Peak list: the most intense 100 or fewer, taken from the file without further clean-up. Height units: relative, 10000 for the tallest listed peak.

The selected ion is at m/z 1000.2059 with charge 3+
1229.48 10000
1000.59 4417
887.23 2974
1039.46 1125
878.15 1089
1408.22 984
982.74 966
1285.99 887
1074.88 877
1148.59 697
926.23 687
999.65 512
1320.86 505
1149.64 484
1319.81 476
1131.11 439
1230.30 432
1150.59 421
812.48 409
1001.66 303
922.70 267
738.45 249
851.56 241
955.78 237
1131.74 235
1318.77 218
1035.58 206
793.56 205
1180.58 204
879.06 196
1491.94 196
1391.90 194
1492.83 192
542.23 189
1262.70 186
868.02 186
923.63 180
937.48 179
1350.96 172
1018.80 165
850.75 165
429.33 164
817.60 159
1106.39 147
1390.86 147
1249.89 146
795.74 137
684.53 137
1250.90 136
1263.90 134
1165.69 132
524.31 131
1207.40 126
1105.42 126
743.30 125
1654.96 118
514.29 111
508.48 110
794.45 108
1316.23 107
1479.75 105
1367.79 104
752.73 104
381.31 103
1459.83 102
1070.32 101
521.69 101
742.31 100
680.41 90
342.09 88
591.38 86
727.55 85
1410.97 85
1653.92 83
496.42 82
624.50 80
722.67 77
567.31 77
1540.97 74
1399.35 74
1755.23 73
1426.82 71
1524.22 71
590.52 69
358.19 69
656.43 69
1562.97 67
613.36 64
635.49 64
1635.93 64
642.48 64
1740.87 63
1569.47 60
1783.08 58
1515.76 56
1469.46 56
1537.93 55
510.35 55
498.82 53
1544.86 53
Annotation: 926.23: y17^2+; 982.74: y18^2+; 1039.46: y19^2+; 1074.88: y20^2+; 1131.11: y21^2+; 1180.58: y22^2+; 1229.48: y23^2+; 1285.99: y24^2+; 1408.22: y26^2+; 738.45: b7; 851.56: b8; 922.70: b9; 1035.58: b10; 923.63: b9 M+1
Hits:
1. AIDELPVIALLC[Carbamidomethyl]TQAVGTSTIKDAEELK (strong)
PTMs: carbamidomethylation on C12 | Elemental formula: C131H224N32O45S | Monoisotopic mass: 2997.5944 Da | Error: +0.5 ppm | Explained intensity: 45% | Protein's organism: Staphylococcus aureus | Residues whose order the peaks leave open: A1-I2, D3-E4, C12-K28

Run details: Species: Staphylococcus aureus subsp. aureus str. Newman. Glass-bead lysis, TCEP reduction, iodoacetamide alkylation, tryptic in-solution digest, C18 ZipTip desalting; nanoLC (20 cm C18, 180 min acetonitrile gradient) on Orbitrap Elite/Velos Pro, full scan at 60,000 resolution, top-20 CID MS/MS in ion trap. The sample: strain: Newman; material: cells; medium: chemically defined medium without methionine; treatment: methionine addition after methionine deprivation; dose: 10 mM methionine. Proteins were digested with trypsin. Fragment m/z values are accurate only to about 0.5.